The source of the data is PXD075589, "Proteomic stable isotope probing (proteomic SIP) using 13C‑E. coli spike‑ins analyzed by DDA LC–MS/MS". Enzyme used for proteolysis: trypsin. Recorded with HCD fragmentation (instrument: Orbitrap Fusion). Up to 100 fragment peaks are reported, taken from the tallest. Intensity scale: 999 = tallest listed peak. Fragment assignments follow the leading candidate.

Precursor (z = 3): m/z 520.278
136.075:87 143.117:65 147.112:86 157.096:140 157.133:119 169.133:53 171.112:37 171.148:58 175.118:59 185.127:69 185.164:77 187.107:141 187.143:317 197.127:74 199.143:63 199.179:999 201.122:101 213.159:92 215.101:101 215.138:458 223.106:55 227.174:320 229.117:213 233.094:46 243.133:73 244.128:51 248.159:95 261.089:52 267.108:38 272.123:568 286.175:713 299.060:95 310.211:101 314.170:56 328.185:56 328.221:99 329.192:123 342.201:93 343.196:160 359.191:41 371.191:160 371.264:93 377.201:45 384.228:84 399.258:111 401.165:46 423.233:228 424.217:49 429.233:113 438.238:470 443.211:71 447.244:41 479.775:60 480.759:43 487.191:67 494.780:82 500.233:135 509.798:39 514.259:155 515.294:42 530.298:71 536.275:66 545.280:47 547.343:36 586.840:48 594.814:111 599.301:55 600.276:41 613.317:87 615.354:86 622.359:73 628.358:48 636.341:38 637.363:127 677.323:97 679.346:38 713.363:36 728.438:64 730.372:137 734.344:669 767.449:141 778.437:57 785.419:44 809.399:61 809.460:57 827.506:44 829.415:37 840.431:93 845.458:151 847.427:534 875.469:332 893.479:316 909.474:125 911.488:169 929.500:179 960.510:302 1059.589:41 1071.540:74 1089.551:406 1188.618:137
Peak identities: 147.112 = y1 +K, 248.159 = y2 +T, 377.201 = y3 +E, 514.259 = y4 +H, 677.323 = y5 +Y, 734.344 = y6 +G, 847.427 = y7 +I, 424.217 = y7^2, 960.510 = y8 +I, 480.759 = y8^2, 1089.551 = y9 +E, 545.280 = y9^2, 1188.618 = y10 +V, 594.814 = y10^2, 730.372 = y13^2 +GDV, 157.096 = b2 +VG, 272.123 = b3 +D, 371.191 = b4 +V, 599.301 = b6 +VE, 359.191 = y3-H2O, 829.415 = y7-H2O, 1071.540 = y9-H2O, 536.275 = y9-H2O^2, 244.128 = a3, 343.196 = a4, 314.170 = int. DVV, 328.185 = int. VVE, 342.201 = int. VEI, 443.211 = int. DVVE, 487.191 = int. GYHE, 136.075 = immonium Y
Rank 1: VGDVVEIIGYHETK 0.99
Modifications: none
Chemical formula: C70H111N17O23
Explained intensity: 34%
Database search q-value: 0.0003
Order taken from the database: none